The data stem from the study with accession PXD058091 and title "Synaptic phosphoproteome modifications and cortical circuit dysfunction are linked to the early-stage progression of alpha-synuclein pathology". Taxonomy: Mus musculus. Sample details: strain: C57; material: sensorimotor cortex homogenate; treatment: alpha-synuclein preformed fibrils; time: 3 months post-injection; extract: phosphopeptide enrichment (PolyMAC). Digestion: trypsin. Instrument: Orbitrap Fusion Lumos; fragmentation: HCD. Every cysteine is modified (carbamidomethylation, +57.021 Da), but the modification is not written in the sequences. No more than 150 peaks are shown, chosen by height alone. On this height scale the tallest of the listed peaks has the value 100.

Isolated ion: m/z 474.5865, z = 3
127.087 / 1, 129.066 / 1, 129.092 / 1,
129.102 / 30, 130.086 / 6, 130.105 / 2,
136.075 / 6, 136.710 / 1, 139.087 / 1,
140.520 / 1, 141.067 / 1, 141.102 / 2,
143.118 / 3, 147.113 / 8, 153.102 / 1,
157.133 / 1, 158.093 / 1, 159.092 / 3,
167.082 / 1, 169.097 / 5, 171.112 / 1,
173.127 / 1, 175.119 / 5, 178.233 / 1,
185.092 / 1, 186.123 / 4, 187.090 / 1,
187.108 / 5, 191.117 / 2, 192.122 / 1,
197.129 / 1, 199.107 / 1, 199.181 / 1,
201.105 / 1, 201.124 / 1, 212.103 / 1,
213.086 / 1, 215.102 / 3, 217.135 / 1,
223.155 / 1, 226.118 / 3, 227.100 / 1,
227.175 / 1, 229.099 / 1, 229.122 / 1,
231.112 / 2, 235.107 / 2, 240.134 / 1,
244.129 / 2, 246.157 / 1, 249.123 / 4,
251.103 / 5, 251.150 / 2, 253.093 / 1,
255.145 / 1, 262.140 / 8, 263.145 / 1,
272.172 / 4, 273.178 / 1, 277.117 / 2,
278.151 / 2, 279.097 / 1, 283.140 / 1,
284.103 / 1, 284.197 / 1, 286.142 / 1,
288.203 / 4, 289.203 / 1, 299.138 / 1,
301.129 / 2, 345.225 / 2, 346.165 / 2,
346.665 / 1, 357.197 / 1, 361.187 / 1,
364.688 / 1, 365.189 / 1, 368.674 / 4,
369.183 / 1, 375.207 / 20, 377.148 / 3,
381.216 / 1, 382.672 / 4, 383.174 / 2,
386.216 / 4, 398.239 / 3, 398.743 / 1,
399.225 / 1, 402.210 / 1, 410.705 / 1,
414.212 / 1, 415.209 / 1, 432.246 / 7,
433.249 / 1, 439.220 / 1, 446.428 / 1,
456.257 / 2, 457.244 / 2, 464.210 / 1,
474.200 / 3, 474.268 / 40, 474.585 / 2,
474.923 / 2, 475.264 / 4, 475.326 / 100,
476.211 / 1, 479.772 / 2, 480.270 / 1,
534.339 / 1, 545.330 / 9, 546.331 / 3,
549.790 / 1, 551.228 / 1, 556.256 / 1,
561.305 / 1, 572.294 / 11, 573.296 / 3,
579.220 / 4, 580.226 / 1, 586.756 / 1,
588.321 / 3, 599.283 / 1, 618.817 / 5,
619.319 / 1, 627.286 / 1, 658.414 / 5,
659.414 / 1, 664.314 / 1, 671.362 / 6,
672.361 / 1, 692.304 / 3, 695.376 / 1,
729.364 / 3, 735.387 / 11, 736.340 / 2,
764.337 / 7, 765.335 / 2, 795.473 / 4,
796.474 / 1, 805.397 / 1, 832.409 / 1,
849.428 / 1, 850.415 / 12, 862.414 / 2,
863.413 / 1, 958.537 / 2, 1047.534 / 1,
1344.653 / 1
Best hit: GKDYYHILGIDK
Match probability: 99%
Other candidates: none
Mass error: +1.8 ppm | Matched intensity: 32% | Bonds covered: 10 of 11 | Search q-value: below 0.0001 | Protein match: DnaJ homolog subfamily B member 4 (Dnajb4, Q9D832) | Stretches of unproven order: G1-K2
Annotated peaks: 129.102 = y1-H2O+ | 130.086 = y1-NH3+ | 130.105 = y1-H2O+ iso1 | 136.075 = immonium Y | 147.113 = y1+ | 169.097 = b2-NH3+ | 186.123 = b2+ | 244.129 = y2-H2O+ | 262.140 = y2+ | 263.145 = y2+ iso1 | 283.140 = b3-H2O+ | 284.197 = int. ILG | 286.142 = int. GID | 382.672 = b6++ | 383.174 = b6++ iso1 | 398.239 = y7++ | 398.743 = y7++ iso1 | 399.225 = int. LGID | 414.212 = int. YHI | 432.246 = y4+ | 433.249 = y4+ iso1 | 464.210 = b4+ | 474.585 = precursor+++ | 474.923 = precursor+++ iso1 | 479.772 = y8++ | 480.270 = y8++ iso1 | 545.330 = y5+ | 546.331 = y5+ iso1 | 561.305 = y9++ | 572.294 = b10-NH3++ | 579.220 = int. DYYH | 580.226 = int. DYYH iso1 | 618.817 = y10++ | 619.319 = y10++ iso1 | 658.414 = y6+ | 659.414 = y6+ iso1 | 736.340 = a6+ | 764.337 = b6+ | 765.335 = b6+ iso1 | 795.473 = y7+ | 796.474 = y7+ iso1 | 958.537 = y8+ | 1047.534 = b9+
Probable co-eluting peptide: VDFNVPMK, charge 2, m/z 475.24; its peaks: 215.102 = b2+ | 278.151 = y2+ | 375.207 = y3+ | 588.321 = y5+ | 735.387 = y6+ | 850.415 = y7+